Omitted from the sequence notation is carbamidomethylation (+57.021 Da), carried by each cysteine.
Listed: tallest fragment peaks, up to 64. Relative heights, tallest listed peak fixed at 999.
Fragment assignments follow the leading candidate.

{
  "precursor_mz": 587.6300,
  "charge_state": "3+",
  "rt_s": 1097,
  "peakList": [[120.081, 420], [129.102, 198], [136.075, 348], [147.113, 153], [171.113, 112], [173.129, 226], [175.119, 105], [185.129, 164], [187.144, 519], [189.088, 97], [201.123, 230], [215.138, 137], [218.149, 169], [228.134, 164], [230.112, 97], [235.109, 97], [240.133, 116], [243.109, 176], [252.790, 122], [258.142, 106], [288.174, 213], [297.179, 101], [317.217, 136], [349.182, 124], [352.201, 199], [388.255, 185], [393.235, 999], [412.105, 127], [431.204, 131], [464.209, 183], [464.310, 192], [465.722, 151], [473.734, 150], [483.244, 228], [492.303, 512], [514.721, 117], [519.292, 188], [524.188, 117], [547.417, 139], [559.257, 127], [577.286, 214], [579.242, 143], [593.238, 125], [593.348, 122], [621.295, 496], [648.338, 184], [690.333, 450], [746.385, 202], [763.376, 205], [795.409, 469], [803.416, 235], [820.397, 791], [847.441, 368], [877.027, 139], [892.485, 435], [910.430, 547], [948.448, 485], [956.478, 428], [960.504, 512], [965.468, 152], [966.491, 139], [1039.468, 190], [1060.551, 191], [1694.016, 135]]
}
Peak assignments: b2-NH3²⁺ = 120.081, y1-H2O = 129.102, y1 = 147.113, internal-AV = 171.113, y2-NH3 = 201.123, y2 = 218.149, internal-TQ = 230.112, b5-H2O²⁺ = 288.174, b5²⁺ = 297.179, y3 = 317.217, b6-H2O²⁺ = 352.201, y4 = 388.255, b3 = 393.235, a4 = 464.310, b8²⁺ = 483.244, b4 = 492.303, y5 = 519.292, b5 = 593.348, b10²⁺ = 621.295, y6 = 648.338, y7 = 795.409, y8 = 910.430, b8-NH3 = 948.448, b8 = 965.468, y9 = 1039.468
Possible identities: {"RVHVTQEDFEMAVAK picked at isotope +1": "fairly high"}
PTMs: none
Formula: C76H122N22O24S
Theoretical neutral mass: 1758.8723 Da
Share of listed intensity explained: 45%
Bonds covered: 12 of 14
Order not shown by the fragments: R1-H3

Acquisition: The sample was prepared from Homo sapiens. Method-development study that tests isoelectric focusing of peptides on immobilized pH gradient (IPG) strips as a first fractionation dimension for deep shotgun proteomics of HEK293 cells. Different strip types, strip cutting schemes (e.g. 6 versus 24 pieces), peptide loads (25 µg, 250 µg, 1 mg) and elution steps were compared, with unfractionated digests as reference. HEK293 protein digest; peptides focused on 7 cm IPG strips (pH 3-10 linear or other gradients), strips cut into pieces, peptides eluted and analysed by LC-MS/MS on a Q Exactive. The sample: run type: fraction series; strain: HEK293; material: cells; fraction: 13. Digest: trypsin. How were the ions fragmented? By HCD.